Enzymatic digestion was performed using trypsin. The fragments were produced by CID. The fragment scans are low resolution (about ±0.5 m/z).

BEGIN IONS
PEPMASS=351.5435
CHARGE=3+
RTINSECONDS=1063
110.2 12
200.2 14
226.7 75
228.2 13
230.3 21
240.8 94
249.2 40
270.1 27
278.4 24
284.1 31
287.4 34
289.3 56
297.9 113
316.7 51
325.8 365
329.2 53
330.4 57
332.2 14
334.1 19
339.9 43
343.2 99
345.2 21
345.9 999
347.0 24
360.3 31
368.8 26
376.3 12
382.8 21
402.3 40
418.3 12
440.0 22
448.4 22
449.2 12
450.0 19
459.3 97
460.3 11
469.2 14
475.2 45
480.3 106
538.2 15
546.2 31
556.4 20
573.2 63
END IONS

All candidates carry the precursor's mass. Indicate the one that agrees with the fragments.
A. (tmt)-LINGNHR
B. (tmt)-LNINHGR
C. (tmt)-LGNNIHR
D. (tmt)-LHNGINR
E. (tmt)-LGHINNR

Result: D, (tmt)-LHNGINR.

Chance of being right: 0.98
Assigned peaks: y4²⁺ (230.3); b2²⁺ (240.8); y2 (289.3); b3²⁺ (297.9); b4²⁺ (325.8); b1 (343.2); precursor-H2O³⁺ (345.9); b5²⁺ (382.8); y3 (402.3); y4 (459.3); y4 iso1 (460.3); b2 (480.3); y5 (573.2)